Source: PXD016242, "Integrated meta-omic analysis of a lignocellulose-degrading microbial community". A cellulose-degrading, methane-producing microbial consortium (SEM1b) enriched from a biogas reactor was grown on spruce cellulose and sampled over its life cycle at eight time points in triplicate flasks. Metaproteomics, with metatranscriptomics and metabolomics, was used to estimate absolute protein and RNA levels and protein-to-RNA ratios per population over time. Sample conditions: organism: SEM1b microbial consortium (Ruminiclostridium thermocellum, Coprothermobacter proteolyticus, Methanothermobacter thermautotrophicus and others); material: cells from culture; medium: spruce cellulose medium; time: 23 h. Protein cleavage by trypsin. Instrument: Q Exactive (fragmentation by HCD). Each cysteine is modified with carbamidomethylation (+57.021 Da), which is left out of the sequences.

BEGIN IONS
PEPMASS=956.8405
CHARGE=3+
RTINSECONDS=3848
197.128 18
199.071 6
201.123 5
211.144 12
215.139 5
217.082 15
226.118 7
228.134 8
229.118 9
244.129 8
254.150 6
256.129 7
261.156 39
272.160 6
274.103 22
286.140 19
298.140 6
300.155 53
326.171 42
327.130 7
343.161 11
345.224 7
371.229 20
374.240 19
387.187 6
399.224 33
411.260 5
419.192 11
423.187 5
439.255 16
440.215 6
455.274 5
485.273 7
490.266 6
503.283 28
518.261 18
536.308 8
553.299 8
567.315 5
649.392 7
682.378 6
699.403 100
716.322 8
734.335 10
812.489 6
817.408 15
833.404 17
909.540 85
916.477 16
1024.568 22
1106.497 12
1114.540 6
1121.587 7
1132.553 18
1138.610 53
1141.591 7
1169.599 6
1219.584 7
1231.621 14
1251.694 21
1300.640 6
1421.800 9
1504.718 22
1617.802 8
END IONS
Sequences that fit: not identified
Measured neutral mass: 2867.500 Da